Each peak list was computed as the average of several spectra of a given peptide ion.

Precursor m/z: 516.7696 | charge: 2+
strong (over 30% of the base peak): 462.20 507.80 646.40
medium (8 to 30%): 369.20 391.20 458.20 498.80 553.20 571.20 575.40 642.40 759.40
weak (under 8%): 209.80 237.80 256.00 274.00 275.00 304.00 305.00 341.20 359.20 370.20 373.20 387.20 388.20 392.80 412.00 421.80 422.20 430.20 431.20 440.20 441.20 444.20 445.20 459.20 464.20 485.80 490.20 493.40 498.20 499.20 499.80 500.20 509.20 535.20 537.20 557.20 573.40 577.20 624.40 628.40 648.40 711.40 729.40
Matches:
1) DGTIAIASER | 0.99
PTMs: none | Molecular formula: C42H73N13O17 | Calculated monoisotopic mass: 1031.5247 Da | Cleavages seen: 6 of 9 | Stretches of unproven order: D1-T3, E9-R10
Explained peaks: 256.00 [b3-H2O], 274.00 [b3], 359.20 [a4], 369.20 [b4-H2O], 373.20 [y3-H2O], 387.20 [b4], 388.20 [b4 iso1], 391.20 [y3], 440.20 [b5-H2O], 444.20 [y4-H2O], 458.20 [b5], 462.20 [y4], 507.80 [p-H2O^2], 553.20 [b6-H2O], 557.20 [y5-H2O], 571.20 [b6], 575.40 [y5], 624.40 [b7-H2O], 628.40 [y6-H2O], 642.40 [b7], 646.40 [y6], 711.40 [b8-H2O], 729.40 [b8], 759.40 [y7]

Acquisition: Species of origin: Danio rerio. Fragmentation method: CID. The fragment scans are low resolution (about ±0.5 m/z).